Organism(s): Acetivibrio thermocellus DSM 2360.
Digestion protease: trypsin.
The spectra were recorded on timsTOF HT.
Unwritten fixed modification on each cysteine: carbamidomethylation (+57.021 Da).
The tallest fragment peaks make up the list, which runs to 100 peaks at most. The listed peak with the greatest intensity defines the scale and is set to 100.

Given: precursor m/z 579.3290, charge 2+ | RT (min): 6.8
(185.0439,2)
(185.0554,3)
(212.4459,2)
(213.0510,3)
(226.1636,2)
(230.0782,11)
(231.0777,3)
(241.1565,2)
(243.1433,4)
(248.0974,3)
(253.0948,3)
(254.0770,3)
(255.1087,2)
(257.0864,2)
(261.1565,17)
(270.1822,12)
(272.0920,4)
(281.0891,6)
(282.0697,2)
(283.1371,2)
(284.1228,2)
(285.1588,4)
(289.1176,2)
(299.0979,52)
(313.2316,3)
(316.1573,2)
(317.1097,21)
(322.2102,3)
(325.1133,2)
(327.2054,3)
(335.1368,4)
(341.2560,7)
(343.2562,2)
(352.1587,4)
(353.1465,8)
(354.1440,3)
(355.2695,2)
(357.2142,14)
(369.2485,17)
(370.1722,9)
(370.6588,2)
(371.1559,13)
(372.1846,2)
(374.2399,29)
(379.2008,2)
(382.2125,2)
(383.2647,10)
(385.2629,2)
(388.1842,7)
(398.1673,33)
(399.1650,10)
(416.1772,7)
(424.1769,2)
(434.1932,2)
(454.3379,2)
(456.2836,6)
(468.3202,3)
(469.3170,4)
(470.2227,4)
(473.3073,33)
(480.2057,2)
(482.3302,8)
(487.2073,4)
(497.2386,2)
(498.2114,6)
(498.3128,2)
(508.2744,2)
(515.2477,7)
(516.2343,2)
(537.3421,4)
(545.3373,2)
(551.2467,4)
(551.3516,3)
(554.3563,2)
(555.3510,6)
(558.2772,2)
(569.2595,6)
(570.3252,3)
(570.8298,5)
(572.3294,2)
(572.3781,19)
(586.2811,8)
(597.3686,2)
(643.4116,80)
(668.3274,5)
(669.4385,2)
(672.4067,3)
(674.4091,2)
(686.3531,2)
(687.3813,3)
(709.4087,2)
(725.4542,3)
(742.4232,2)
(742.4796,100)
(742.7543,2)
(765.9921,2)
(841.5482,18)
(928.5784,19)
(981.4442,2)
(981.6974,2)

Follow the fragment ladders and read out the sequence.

The precursor appears at m/z 579.3290 with charge 2+; its neutral mass is 1156.643 Da.

Beginning at water plus a proton (19.018), read the y ions from the C-terminus:
y2 261.1565: +242.1387 = a mass that would fit E + L/I, or K + N
y3 374.2399: +113.0834 = L/I
y4 473.3073: +99.0674 = V
y5 572.3781: +99.0708 = V
y6 643.4116: +71.0335 = A
y7 742.4796: +99.0680 = V
y8 841.5482: +99.0686 = V
y9 928.5784: +87.0302 = S
Remaining mass between the last y ion and MH+: 229.07 = a mass that would fit D + N

Here is the b series, read from the N-terminus and starting from a proton (1.007):
b2 230.0782: +229.0709 = a mass that would fit D + N
b3 317.1097: +87.0315 = S
b4 416.1772: +99.0675 = V
b5 515.2477: +99.0705 = V
b6 586.2811: +71.0334 = A

Combined: {229.0709}SVVAVVL{242.1387}. These steps give only the mass of each gap. L = Leu or Ile.

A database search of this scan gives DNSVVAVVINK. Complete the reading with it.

229.0709: DN, 229.070 by calculation
242.1387: NK, 242.138 by calculation
Its calculated mass is 1156.645 Da, and the precursor gives 1156.643.

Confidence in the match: 99%
Interpreted peaks: 213.0510 is b2-17, 230.0782 is b2, 243.1433 is y2-18, 261.1565 is y2, 270.1822 is VVA internal, 289.1176 is a3, 299.0979 is b3-18, 317.1097 is b3, 322.2102 is y6^2, 357.2142 is y3-17, 369.2485 is VVAV internal, 374.2399 is y3, 383.2647 is AVVI internal, 388.1842 is a4, 398.1673 is b4-18, 416.1772 is b4, 456.2836 is y4-17, 473.3073 is y4, 497.2386 is b5-18, 498.2114 is b5-17, 515.2477 is b5, 555.3510 is y5-17, 569.2595 is b6-17, 570.3252 is precursor-18^2, 570.8298 is precursor-18^2 isotope, 572.3781 is y5, 586.2811 is b6, 643.4116 is y6, 668.3274 is b7-17, 725.4542 is y7-17, 742.4796 is y7, 841.5482 is y8, 928.5784 is y9